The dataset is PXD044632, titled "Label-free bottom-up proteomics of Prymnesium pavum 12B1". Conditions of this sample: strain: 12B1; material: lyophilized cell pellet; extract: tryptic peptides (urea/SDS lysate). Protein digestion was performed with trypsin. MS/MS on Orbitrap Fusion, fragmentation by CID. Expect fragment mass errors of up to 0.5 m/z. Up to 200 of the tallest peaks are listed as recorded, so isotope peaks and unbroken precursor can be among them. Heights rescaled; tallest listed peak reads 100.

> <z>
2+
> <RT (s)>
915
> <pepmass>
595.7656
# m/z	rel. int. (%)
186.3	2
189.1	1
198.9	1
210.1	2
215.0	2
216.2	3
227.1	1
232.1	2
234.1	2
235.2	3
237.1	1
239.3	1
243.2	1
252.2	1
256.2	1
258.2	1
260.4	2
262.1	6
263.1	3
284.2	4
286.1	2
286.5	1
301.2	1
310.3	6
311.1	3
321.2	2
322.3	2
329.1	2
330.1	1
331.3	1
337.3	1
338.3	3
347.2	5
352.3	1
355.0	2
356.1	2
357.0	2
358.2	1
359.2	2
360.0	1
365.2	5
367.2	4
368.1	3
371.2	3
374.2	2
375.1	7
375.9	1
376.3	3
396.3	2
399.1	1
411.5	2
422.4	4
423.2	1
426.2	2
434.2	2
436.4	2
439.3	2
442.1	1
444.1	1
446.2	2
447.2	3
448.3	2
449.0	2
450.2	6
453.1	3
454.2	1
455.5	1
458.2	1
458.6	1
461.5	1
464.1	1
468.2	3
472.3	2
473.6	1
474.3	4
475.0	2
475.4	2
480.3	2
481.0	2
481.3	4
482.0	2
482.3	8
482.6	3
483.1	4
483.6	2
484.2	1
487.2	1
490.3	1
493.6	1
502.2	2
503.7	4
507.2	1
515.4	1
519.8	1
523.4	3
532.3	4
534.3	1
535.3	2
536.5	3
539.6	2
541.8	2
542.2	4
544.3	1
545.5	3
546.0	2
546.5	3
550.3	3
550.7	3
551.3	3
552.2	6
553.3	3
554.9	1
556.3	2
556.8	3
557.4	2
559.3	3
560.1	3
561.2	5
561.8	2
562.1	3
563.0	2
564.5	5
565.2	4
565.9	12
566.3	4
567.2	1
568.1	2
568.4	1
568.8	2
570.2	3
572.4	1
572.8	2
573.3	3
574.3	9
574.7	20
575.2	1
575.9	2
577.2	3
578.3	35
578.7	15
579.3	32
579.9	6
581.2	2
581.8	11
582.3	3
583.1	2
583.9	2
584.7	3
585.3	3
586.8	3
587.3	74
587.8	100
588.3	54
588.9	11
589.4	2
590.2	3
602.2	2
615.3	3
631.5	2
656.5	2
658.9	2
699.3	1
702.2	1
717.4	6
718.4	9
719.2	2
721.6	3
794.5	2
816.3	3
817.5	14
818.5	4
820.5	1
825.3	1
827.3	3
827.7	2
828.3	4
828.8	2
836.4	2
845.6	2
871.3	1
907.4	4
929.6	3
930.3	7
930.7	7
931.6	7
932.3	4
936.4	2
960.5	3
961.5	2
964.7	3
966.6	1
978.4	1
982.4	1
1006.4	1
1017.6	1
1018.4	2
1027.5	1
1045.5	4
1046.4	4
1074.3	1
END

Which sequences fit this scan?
{"TC[Carbamidomethyl]LVESGC[Carbamidomethyl]HK": "95%"}

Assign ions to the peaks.
284.2 y2 +HK, 588.3 y5 +SGC[Carbamidomethyl], 717.4 y6 +E, 816.3 y7 +V, 929.6 y8 +L, 262.1 b2 +TC[Carbamidomethyl], 375.1 b3 +L, 474.3 b4 +V, 907.4 b8, 426.2 y3-H2O, 585.3 b5-H2O, 347.2 a3

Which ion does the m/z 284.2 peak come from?
m/z 284.2 represents y2, namely the last 2 residues (HK), charge 1+.

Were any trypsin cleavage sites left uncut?
Missed sites: 0.

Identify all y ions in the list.
y2, y5, y6, y7 and y8.

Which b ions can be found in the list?
b2, b3, b4 and b8.